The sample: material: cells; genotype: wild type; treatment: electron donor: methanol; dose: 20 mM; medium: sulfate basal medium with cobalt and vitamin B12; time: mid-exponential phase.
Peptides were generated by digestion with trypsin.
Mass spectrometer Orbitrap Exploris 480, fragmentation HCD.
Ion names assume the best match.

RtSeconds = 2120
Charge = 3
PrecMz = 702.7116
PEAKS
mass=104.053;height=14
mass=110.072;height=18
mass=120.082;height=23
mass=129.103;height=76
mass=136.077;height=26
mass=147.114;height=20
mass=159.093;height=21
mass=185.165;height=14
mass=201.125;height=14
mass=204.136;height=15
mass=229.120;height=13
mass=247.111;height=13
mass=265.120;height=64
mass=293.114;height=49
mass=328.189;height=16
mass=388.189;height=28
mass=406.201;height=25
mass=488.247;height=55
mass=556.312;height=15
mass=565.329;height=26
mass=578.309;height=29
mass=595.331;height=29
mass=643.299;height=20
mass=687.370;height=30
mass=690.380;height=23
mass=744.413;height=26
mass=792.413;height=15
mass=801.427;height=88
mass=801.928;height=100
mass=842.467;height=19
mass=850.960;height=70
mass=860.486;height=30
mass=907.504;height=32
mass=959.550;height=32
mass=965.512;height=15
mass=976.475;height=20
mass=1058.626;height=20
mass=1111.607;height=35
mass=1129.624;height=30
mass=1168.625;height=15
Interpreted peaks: 147.114 -> y1 +K; 204.136 -> y2 +G; 690.380 -> y6; 860.486 -> y8 +AV; 959.550 -> y9 +V; 1058.626 -> y10 +V; 565.329 -> y11^2 +A; 687.370 -> y13^2 +ED; 801.427 -> y15^2 +DL; 850.960 -> y16^2 +V; 907.504 -> y17^2 +L; 293.114 -> b2 +EY; 406.201 -> b3 +L; 129.103 -> y1-H2O; 792.413 -> y15-H2O^2; 388.189 -> b3-H2O; 265.120 -> a2; 201.125 -> internal-DL-CO; 229.120 -> internal-DL; 328.189 -> internal-LVD; 136.077 -> Imm-Y; 801.928 -> y15^2 iso1
Hits:
* EYLVDLEDAVVAVKKDDGK (99%)
Calculated mass: 2105.0892 Da | Intensity explained: 66% | Bonds covered: 11 of 18 | Protein match: DUF1269 domain-containing protein (C3Y92_15090, A0A4P6HMQ2) | Residues: 28-46 | Neutral mass: 2105.113 Da